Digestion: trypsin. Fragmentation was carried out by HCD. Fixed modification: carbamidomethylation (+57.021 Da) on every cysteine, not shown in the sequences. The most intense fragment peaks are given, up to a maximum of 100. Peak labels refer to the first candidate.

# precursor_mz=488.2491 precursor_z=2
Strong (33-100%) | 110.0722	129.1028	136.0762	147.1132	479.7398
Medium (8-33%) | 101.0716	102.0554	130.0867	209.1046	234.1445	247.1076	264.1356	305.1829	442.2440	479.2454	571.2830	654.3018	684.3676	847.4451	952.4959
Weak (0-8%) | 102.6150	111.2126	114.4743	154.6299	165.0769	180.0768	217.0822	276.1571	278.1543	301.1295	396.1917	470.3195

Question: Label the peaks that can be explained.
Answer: 147.1132: y1 +K; 234.1445: y2 +S; 305.1829: y3 +A; 442.2440: y4 +H; 571.2830: y5 +E; 684.3676: y6 +L; 847.4451: y7 +Y; 129.1028: y1-H2O; 130.0867: y1-NH3; 101.0716: a1; 264.1356: a2; 479.2454: parent-H2O²⁺; 479.7398: parent-NH3²⁺; 209.1046: HA internal; 102.0554: imm E; 110.0722: imm H; 136.0762: imm Y

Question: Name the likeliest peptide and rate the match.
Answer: QYLEHASK (confident)

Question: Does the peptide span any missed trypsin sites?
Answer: Missed cleavages: none.

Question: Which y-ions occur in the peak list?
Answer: y1, y2, y3, y4, y5, y6 and y7.